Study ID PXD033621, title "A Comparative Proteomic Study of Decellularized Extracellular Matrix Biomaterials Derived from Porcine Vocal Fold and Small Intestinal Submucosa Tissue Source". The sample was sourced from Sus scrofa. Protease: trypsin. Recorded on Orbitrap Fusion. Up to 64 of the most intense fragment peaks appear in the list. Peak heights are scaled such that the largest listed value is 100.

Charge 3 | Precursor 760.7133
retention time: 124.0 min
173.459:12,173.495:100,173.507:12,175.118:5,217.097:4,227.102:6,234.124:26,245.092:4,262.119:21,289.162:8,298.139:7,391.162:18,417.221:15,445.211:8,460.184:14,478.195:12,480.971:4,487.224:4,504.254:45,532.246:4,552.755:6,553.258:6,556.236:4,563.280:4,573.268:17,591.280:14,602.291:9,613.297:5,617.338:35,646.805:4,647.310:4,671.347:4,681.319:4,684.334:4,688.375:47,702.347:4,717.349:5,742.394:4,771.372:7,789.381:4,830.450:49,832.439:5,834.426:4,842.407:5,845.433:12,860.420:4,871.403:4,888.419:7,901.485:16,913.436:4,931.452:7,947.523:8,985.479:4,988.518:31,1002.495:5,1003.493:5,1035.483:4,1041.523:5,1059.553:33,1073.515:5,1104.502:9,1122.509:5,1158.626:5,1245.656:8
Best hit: NFESLPEAFSVASAAAALSQNR
ID confidence: firm
Modifications: none | Molecular formula: C99H154N28O34 | Calculated mass: 2279.1182 Da | Mass error: -0.1 ppm | Observed mass: 2279.118 Da
Fragment ions: y1+ = 175.118, internal-PE = 227.102, a2+ = 234.124, b2-NH3+ = 245.092, b2+ = 262.119, y2+ = 289.162, internal-PEA = 298.139, b3+ = 391.162, y3+ = 417.221, internal-PEAF = 445.211, b4-H2O+ = 460.184, b4+ = 478.195, y4-NH3+ = 487.224, y4+ = 504.254, a5+ = 563.280, b5-H2O+ = 573.268, b5+ = 591.280, y5+ = 617.338, y6-NH3+ = 671.347, y6+ = 688.375, y8+ = 830.450, y17++ = 845.433, a8+ = 860.420, b8+ = 888.419, y9+ = 901.485, y10+ = 988.518, b9+ = 1035.483, y11+ = 1059.553, b10-H2O+ = 1104.502, b10+ = 1122.509, y12+ = 1158.626, y13+ = 1245.656